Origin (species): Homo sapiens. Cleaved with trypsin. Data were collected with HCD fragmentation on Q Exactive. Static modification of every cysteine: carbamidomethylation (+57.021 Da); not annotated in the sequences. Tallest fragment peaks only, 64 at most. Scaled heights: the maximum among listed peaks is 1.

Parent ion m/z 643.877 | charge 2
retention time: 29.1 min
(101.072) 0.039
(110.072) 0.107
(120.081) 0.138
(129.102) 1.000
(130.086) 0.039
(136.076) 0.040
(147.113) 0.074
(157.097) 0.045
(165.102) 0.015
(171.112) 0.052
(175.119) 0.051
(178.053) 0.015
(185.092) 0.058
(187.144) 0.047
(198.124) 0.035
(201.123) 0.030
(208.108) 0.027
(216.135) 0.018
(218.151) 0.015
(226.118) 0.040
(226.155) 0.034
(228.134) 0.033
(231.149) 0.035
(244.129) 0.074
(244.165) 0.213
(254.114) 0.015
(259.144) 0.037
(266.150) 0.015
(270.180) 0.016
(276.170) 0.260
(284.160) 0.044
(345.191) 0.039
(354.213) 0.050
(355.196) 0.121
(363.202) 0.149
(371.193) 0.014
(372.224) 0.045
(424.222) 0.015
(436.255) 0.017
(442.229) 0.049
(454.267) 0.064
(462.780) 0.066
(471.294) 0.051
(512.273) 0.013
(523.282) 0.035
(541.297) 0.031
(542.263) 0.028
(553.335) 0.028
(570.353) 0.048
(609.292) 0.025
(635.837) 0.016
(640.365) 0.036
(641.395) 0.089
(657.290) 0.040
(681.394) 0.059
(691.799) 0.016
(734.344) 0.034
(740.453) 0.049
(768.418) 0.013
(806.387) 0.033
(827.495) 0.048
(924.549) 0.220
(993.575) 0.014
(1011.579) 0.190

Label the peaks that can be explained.
129.102 (y1-H2O+) | 276.170 (b2+) | 924.549 (y9+) | 244.165 (y2+) | 1011.579 (y10+) | 363.202 (b3+) | 120.081 (immonium F) | 355.196 (y3-NH3+) | 641.395 (y6+) | 147.113 (y1+) | 462.780 (y9++) | 454.267 (y4-NH3+) | 185.092 (int SP) | 171.112 (int VA) | 471.294 (y4+) | 354.213 (y3-H2O+) | 740.453 (y7+) | 827.495 (y8+) | 570.353 (y5+) | 157.097 (int SP-CO) | 372.224 (y3+) | 284.160 (int PSV) | 226.118 (int QP) | 101.072 (immonium Q) | 345.191 (b3-H2O+) | 130.086 (y1-NH3+) | 259.144 (b2-NH3+) | 198.124 (int QP-CO) | 226.155 (y2-H2O+) | 228.134 (int VQ) | 553.335 (y5-NH3+) | 216.135 (int KS) | 270.180 (int VAV) | 266.150 (int PSV-H2O) | 371.193 (int SPSV) | 993.575 (y10-H2O+)

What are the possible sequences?
FKSPSVAVVQPK
Confidence: 99%

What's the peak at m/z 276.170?
The peak at m/z 276.170 is b2+: the first 2 residues (FK), charge 1+.